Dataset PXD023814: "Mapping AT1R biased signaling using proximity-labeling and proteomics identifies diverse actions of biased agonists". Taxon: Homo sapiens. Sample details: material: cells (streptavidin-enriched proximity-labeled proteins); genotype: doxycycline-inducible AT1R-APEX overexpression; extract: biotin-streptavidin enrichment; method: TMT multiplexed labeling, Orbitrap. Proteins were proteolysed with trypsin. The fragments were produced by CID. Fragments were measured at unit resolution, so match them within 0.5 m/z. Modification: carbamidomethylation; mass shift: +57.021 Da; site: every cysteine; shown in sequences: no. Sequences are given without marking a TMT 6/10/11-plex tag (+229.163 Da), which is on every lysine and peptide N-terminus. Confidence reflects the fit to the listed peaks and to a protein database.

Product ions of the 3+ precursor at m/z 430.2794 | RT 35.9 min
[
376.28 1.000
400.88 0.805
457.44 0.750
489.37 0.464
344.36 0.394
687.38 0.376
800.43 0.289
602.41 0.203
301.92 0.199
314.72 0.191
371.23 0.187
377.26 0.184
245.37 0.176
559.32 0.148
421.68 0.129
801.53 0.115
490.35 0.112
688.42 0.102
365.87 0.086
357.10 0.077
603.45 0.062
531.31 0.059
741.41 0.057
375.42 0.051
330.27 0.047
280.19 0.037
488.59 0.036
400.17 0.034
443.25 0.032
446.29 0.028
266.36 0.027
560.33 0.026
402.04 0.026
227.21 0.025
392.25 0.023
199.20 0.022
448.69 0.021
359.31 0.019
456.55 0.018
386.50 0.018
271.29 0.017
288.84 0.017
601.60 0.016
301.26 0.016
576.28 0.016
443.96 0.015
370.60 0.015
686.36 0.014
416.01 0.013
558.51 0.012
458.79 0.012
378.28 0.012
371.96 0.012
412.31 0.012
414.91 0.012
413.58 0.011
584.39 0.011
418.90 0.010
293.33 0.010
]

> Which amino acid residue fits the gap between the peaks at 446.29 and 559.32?
The gap is 113.03, which matches leucine or isoleucine (L/I), residue mass 113.08.

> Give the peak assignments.
376.28 = y1; 400.88 = b5++; 457.44 = b6++; 489.37 = y2; 344.36 = b4++; 687.38 = b4; 800.43 = b5; 602.41 = y3; 301.92 = y3++; 377.26 = y1 isotope; 245.37 = y2++; 559.32 = b3; 801.53 = b5 isotope; 490.35 = y2 isotope; 688.42 = b4 isotope; 365.87 = y4++; 603.45 = y3 isotope; 531.31 = a3; 446.29 = b2; 560.33 = b3 isotope

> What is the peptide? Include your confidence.
ESLQLIK
Conf.: high
Runners-up: ITDQLLK [very low]
Another sequence also explains some of the peaks.

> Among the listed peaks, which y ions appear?
y1, y2, y3 and y4.